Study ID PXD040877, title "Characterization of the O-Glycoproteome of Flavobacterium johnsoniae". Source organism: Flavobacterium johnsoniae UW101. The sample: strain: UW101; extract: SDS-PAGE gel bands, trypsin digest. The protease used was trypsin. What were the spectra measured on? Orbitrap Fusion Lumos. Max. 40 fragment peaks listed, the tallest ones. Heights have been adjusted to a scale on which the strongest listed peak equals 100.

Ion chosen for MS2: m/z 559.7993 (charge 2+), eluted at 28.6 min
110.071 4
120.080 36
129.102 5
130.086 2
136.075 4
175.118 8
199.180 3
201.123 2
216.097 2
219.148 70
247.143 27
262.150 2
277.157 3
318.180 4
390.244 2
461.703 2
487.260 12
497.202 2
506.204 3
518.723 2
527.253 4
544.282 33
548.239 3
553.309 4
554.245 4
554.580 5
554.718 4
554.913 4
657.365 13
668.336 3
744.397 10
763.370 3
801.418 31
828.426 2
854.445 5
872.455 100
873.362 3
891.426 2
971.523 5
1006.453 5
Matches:
  FVAGSIGPTNR - confident, 99%
Modified residues: none | Formula: C49H79N15O15 | Calculated monoisotopic mass: 1117.5880 Da | Share of listed intensity explained: 82% | Bond coverage: 8 of 10 | From protein: Methionine synthase (Fjoh_1508, A5FJS2) | Precursor neutral mass: 1117.584 Da
Annotation: 120.08 [imm(F)] | 175.12 [y1] | 201.12 [SI internal] | 216.10 [TN internal] | 219.15 [a2] | 247.14 [b2] | 318.18 [b3] | 487.26 [y4] | 527.25 [y5-NH3] | 544.28 [y5] | 657.37 [y6] | 744.40 [y7] | 801.42 [y8] | 854.45 [y9-H2O] | 872.46 [y9] | 971.52 [y10]